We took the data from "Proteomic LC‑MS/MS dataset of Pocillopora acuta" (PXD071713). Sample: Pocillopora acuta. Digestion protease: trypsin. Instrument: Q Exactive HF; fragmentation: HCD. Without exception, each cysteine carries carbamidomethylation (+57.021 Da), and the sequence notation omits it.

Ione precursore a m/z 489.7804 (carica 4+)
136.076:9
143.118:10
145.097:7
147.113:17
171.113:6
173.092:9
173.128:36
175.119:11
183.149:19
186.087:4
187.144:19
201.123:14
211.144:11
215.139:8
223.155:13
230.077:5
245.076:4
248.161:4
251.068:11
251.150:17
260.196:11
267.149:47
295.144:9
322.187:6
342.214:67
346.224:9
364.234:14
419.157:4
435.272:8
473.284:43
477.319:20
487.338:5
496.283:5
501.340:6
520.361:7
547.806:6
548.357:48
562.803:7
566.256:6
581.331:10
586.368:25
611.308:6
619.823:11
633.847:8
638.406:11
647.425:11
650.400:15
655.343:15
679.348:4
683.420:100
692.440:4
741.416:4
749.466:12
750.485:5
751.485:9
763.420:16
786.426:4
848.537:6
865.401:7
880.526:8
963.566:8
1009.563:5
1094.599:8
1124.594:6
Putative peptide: HILLAVANDEELHQLLK 99%
Modified residues: none; Calculated mass: 1955.0840 Da; Precursor error: +4.3 ppm; Explained intensity: 31%; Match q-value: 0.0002; Order taken from the database: H1-I2
Labelled peaks:
y1	147.113
y3++	187.144
a2	223.155
b2	251.150
y2	260.196
b3-H2O	346.224
b3	364.234
b4	477.319
y8-H2O++	496.283
y4	501.340
a5	520.361
b5	548.357
y9++	562.803
y10-NH3++	611.308
y10++	619.823
y5	638.406
b6	647.425
y11++	655.343
y6	751.485
y7	880.526
y8	1009.563
y9	1124.594
Another precursor seems to contribute: TVTAMDVVYALKR, charge 3, m/z 489.61; its peaks: y1 175.119, b2 201.123, y4 487.338, y5 650.400, y6 749.466, y7 848.537, y8 963.566, y9 1094.599